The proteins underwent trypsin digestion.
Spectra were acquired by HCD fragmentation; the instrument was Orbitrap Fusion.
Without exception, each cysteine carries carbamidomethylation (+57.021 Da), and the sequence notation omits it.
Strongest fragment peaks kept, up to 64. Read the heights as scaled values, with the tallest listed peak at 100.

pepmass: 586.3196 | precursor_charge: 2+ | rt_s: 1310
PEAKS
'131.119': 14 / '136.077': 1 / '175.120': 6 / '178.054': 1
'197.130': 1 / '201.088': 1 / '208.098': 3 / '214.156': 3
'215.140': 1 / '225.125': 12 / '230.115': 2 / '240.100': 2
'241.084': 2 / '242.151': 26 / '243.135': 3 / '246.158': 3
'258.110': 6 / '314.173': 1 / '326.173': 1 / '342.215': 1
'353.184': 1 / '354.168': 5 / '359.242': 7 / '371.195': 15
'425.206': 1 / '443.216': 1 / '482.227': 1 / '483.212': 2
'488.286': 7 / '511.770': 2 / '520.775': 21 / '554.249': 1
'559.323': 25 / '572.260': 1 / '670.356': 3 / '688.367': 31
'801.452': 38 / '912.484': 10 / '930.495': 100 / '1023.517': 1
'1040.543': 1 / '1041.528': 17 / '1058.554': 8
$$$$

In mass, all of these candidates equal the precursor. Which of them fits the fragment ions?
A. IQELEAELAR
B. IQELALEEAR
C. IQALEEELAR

Candidate A: IQELEAELAR. b and y ions with a match: 11 for A, 8 for B and 7 for C.

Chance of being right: 99%
Interpreted peaks:
- 175.120: y1
- 246.158: y2
- 359.242: y3
- 488.286: y4
- 559.323: y5
- 688.367: y6
- 801.452: y7
- 930.495: y8
- 1058.554: y9
- 242.151: b2
- 371.195: b3
- 342.215: y3-NH3
- 670.356: y6-H2O
- 912.484: y8-H2O
- 1040.543: y9-H2O
- 1041.528: y9-NH3
- 520.775: y9-H2O++
- 225.125: b2-NH3
- 353.184: b3-H2O
- 354.168: b3-NH3
- 214.156: a2
- 201.088: internal EA
- 215.140: internal EL-CO
- 230.115: internal QE-CO
- 240.100: internal QE-H2O
- 243.135: internal EL
- 258.110: internal QE
- 314.173: internal LEA
- 443.216: internal ELEA